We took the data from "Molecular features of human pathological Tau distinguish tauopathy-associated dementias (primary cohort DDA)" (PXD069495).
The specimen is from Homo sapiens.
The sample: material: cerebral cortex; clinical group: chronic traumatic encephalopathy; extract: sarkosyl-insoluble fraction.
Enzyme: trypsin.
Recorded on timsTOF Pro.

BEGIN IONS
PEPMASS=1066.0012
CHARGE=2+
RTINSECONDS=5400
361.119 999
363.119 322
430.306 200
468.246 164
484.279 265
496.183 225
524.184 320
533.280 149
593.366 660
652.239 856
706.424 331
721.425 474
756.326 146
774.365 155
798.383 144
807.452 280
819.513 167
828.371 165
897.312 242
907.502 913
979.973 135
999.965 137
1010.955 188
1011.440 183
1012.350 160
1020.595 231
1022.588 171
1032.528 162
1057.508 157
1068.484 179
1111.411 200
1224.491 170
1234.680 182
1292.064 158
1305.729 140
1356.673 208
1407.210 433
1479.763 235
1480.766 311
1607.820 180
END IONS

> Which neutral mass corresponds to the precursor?
The m/z less the proton mass (1.00728), all multiplied by 2, is 2129.988 Da.

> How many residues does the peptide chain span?
17 amino acid residues.

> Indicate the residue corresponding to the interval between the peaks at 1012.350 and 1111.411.
Peak-to-peak difference 99.061; matches valine (V), residue mass 99.068.

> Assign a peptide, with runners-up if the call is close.
1) C[+71.0371]DAYQC[+71.0371]ADVIWQYGLLK - 99%

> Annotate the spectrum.
361.119 -> b3, 430.306 -> y4, 496.183 -> a4, 524.184 -> b4, 593.366 -> y5, 652.239 -> b5, 721.425 -> y6, 897.312 -> b7, 907.502 -> y7, 1012.350 -> b8, 1020.595 -> y8, 1057.508 -> precursor-NH3²⁺, 1111.411 -> b9, 1224.491 -> b10, 1234.680 -> y10, 1305.729 -> y11, 1479.763 -> y12, 1480.766 -> y12 M+1, 1607.820 -> y13

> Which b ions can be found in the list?
b3, b4, b5, b7, b8, b9 and b10.

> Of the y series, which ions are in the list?
y4, y5, y6, y7, y8, y10, y11, y12 and y13.